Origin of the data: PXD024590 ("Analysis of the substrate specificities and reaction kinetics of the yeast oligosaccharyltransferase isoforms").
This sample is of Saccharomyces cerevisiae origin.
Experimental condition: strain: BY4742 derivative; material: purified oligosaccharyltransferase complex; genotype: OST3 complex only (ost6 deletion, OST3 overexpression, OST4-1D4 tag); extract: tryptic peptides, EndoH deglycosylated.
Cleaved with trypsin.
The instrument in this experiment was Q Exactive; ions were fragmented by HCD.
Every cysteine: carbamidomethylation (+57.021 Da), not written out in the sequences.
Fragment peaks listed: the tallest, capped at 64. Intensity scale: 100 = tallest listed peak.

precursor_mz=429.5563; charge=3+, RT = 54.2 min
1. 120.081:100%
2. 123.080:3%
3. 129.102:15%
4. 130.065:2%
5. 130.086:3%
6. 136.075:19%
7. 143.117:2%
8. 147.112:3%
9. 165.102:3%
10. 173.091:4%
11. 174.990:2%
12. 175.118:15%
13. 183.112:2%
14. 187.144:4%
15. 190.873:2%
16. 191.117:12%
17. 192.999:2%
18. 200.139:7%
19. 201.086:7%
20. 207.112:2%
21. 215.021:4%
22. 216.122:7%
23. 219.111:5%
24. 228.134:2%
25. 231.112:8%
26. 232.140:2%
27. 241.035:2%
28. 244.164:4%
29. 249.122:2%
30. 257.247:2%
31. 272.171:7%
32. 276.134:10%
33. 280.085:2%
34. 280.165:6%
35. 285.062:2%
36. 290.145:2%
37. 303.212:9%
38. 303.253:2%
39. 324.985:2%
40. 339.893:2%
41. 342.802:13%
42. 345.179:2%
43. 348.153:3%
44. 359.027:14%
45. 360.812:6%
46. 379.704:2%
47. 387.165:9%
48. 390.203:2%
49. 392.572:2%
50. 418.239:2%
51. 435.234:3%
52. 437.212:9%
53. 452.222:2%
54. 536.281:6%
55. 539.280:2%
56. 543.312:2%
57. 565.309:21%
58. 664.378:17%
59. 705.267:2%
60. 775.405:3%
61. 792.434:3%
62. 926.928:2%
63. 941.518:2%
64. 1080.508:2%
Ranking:
  FAEFQVFDRK, 99%
PTMs: none
Precursor error: +1.2 ppm
Share of listed intensity explained: 54%
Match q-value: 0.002
Species: Saccharomyces cerevisiae
Neutral mass: 1285.647 Da
Order taken from the database: F1-A2
Ion assignments:
120.081  F immonium
565.309  y4
664.378  y5
129.102  y1-H2O
191.117  a2
276.134  internal-FQ
303.212  y2
201.086  internal-AE
200.139  internal-QV-CO
219.111  b2
173.091  internal-AE-CO
348.153  b3
130.086  y1-NH3
792.434  y6
147.112  y1
775.405  y6-NH3
228.134  internal-QV
418.239  y3